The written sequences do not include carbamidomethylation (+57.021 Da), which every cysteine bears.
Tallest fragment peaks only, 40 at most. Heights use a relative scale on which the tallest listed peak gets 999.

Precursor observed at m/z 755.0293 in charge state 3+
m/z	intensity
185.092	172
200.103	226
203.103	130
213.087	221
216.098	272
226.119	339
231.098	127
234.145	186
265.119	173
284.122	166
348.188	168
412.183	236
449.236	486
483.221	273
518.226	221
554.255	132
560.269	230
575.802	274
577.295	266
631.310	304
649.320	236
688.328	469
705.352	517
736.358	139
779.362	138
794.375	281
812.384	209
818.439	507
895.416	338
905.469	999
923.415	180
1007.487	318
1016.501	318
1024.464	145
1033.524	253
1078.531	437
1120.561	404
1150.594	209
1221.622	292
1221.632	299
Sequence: EYKDLYETTSQSLQQTNSK [high, 99%]
Chemical formula: C96H151N25O38
Theoretical neutral mass: 2262.0652 Da
Precursor mass error: +0.4 ppm
Explained intensity: 66%
Bonds covered: 11 of 18
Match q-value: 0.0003
Precursor neutral mass: 2262.066 Da
Residues whose order the peaks leave open: E1-L5, E7-T9, S18-K19
Peaks accounted for:
ion	m/z
y8	905.469
y6	705.352
y7	818.439
y4	449.236
y6-NH3	688.328
y10	1120.561
y9-NH3	1016.501
b5-H2O	631.310
b6-H2O	794.375
int. SQ	216.098
y5	577.295
y9	1033.524
b5	649.320
y5-NH3	560.269
int. ET-H2O	213.087
b4-H2O	518.226
b6	812.384
y2	234.145
b7-H2O	923.415
a2	265.119
int. TT-H2O	185.092
y3	348.188
b8-H2O	1024.464
int. TT	203.103
int. ET	231.098

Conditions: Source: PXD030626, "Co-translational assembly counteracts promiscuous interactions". Source species: Saccharomyces cerevisiae. Conditions of this sample: material: affinity pull-down eluate. Protease for the digest: trypsin. Spectra from Orbitrap Fusion Lumos. Fragment peaks have been charge-reduced to 1+ wherever their charge could be determined.